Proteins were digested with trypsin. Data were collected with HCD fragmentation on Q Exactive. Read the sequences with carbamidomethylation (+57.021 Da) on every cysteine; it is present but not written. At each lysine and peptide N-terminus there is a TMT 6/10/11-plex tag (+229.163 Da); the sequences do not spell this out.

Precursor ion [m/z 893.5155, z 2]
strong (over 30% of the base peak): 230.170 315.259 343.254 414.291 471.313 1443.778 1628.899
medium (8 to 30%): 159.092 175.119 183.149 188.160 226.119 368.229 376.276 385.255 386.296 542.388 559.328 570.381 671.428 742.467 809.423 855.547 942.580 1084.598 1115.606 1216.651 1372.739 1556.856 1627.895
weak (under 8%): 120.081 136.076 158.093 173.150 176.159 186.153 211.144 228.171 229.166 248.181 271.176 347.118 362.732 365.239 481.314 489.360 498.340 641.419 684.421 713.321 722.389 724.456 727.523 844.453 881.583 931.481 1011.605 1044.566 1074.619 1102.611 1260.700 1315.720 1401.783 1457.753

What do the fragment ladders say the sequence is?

The 2+ precursor at m/z 893.5155 corresponds to a neutral mass of 1785.016 Da.

Starting from water plus a proton (19.018), the y series reads from the C-terminus:
y1 175.119: +156.101 = R
y3 385.255: +210.136 = a gap, perhaps L/I + P
y4 498.340: +113.085 = L/I
y5 684.421: +186.081 = W
y6 844.453: +160.032 = C(+57.02)
y7 931.481: +87.028 = S
y8 1044.566: +113.085 = L/I
y9 1115.606: +71.040 = A
y10 1216.651: +101.045 = T
y11 1315.720: +99.069 = V
y12 1372.739: +57.019 = G
y13 1443.778: +71.039 = A
What is left from the last y ion to MH+: 342.25 = L/I with the terminal +229.16

b ladder (N-terminus first), start = proton (1.007):
b1 343.254: +342.247 = L/I with the terminal +229.16
b2 414.291: +71.037 = A
b3 471.313: +57.022 = G
b4 570.381: +99.068 = V
b5 671.428: +101.047 = T
b6 742.467: +71.039 = A
b7 855.547: +113.080 = L/I
b8 942.580: +87.033 = S
b9 1102.611: +160.031 = C(+57.02)
b11 1401.783: +299.172 = a gap, perhaps L/I + W
Subtracting water and the last b ion from MH+: 366.23 = an unread stretch

The steps fix LAGVTALSCWL[gap 210.136]R, where a mass stands for residues that they leave open. Leu and Ile weigh the same, so both are written L.

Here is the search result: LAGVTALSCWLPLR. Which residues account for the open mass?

210.136: PL, 210.137 by calculation
The whole peptide comes to 1785.017 Da, against 1785.016 measured.

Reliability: near certain, 99%
Explained peaks: 158.093 [y1-NH3]; 159.092 [immonium W]; 175.119 [y1]; 183.149 [LP-CO internal]; 211.144 [LP internal]; 230.170 [tag ion]; 271.176 [y2-NH3]; 315.259 [a1]; 343.254 [b1]; 347.118 [CW internal]; 368.229 [y3-NH3]; 385.255 [y3]; 386.296 [a2]; 414.291 [b2]; 471.313 [b3]; 481.314 [y4-NH3]; 498.340 [y4]; 542.388 [a4]; 570.381 [b4]; 671.428 [b5]; 684.421 [y5]; 722.389 [y13^2+]; 724.456 [b6-H2O]; 742.467 [b6]; 844.453 [y6]; 855.547 [b7]; 931.481 [y7]; 942.580 [b8]; 1044.566 [y8]; 1074.619 [a9]; 1084.598 [b9-H2O]; 1102.611 [b9]; 1115.606 [y9]; 1216.651 [y10]; 1315.720 [y11]; 1372.739 [y12]; 1401.783 [b11]; 1443.778 [y13]